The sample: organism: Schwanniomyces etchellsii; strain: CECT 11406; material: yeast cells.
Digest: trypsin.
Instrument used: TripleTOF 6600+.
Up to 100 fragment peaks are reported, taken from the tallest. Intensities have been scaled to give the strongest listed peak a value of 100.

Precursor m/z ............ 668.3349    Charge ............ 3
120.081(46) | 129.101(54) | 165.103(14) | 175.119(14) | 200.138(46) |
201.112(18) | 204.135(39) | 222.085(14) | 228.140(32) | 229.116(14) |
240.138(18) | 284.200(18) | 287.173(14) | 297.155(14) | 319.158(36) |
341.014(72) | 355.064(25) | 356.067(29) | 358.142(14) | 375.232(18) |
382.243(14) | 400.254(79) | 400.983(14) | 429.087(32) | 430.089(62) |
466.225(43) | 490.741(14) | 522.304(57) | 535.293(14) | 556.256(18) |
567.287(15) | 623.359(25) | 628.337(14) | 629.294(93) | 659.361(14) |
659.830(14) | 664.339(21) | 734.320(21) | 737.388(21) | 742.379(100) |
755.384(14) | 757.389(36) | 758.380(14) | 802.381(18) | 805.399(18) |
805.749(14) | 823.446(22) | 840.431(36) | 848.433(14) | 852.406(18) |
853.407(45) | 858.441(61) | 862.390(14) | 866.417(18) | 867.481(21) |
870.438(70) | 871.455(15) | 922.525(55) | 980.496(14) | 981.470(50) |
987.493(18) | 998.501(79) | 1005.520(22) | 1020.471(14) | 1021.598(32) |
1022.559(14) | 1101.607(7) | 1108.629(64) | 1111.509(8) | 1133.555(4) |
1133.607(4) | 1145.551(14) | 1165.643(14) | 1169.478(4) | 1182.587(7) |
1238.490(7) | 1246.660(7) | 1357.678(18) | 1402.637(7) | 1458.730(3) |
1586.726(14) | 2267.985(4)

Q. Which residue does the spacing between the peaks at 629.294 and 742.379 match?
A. Measured gap 113.085 versus residue mass 113.084: a match to leucine or isoleucine (L/I).

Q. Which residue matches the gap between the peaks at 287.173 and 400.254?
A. Taking the difference yields 113.081, in agreement with leucine or isoleucine (L/I), residue mass 113.084.

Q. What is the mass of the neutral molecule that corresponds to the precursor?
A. Result 2001.983 Da; calc: (m/z − 1.00728) × 3.

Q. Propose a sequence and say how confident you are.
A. GTKIPMETFQQLYFDGK
Confidence in the match: high

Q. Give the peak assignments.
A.
- y2 +GK, 204.135
- y3 +D, 319.158
- y4 +F, 466.225
- y5 +Y, 629.294
- y6 +L, 742.379
- y7 +Q, 870.438
- y8 +Q, 998.501
- y9 +F, 1145.551
- y13^2, 802.381
- b3 +GTK, 287.173
- b4 +I, 400.254
- b6 +PM, 628.337
- b7 +E, 757.389
- b8 +T, 858.441
- b9 +F, 1005.520
- b10 +Q, 1133.555
- b10^2, 567.287
- y1-H2O, 129.101
- y7-NH3, 853.407
- y8-H2O, 980.496
- y8-NH3, 981.470
- y8-H2O^2, 490.741
- y13-NH3, 1586.726
- b4-H2O, 382.243
- b8-H2O, 840.431
- b9-H2O, 987.493
- b12-NH3, 1357.678
- internal PME, 358.142
- internal PMETFQ, 734.320
- Imm-F, 120.081